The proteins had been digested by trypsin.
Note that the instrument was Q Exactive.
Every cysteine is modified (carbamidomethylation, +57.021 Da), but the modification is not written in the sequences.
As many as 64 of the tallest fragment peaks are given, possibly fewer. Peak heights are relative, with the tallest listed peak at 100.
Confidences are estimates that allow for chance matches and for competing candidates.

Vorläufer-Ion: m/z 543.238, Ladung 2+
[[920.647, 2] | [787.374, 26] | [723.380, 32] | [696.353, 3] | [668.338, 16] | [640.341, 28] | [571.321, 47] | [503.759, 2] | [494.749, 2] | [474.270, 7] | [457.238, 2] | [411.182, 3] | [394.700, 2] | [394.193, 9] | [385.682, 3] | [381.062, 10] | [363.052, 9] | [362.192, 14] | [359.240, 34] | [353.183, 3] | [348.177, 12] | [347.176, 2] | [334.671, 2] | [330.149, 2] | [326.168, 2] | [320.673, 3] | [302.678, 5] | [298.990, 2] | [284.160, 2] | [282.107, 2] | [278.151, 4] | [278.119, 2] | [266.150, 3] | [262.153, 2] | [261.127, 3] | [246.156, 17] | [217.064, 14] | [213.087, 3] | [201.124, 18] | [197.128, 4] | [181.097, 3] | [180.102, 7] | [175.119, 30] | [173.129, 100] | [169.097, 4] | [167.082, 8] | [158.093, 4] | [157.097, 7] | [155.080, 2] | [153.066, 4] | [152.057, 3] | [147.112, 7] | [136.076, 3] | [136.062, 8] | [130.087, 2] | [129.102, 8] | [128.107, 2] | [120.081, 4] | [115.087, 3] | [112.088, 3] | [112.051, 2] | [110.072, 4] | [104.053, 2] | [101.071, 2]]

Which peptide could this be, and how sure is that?
SLM(ox)S(ph)PDIAR (confidence 99%)

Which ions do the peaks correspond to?
immonium M = 104.05, immonium R-NH3 = 112.09, y1-NH3+ = 158.09, a2+ = 173.13, y1+ = 175.12, b2+ = 201.12, internal-PD = 213.09, y2+ = 246.16, internal-LM(ox) = 261.13, b3-CH4SO+ = 284.16, y6-H3PO4++ = 320.67, b3-H2O+ = 330.15, y3+ = 359.24, y7-H3PO4++ = 394.19, y4-NH3+ = 457.24, y4+ = 474.27, y5+ = 571.32, y6-H3PO4+ = 640.34, y7-H3PO4+ = 787.37

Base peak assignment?
Identity of m/z 173.129: a2+ - the first 2 residues (SL), charge 1+, minus CO.

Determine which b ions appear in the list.
b2.

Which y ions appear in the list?
y1, y2, y3, y4 and y5.